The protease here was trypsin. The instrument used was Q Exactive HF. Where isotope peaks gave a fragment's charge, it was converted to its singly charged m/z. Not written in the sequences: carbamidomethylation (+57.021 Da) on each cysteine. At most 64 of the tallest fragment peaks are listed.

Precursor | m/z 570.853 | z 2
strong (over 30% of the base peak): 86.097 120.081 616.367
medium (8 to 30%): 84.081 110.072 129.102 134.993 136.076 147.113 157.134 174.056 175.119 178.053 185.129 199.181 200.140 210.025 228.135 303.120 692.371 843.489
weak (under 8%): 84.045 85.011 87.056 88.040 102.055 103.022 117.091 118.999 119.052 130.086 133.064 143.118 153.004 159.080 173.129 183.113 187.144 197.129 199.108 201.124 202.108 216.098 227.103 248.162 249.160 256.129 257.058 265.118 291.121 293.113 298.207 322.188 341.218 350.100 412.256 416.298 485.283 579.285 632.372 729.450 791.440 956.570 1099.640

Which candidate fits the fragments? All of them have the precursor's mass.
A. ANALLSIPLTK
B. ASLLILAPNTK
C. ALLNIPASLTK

Answer: C

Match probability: 0.99
Fragment annotation:
ion	m/z
y1	147.113
y2	248.162
y6	616.367
y7	729.450
y8	843.489
y9	956.570
b2	185.129
b3	298.207
b4	412.256
y1-H2O	129.102
y1-NH3	130.086
a2	157.134
PAS internal	256.129
LLN internal	341.218
imm(K-NH3)	84.081
imm(L/I)	86.097
imm(N)	87.056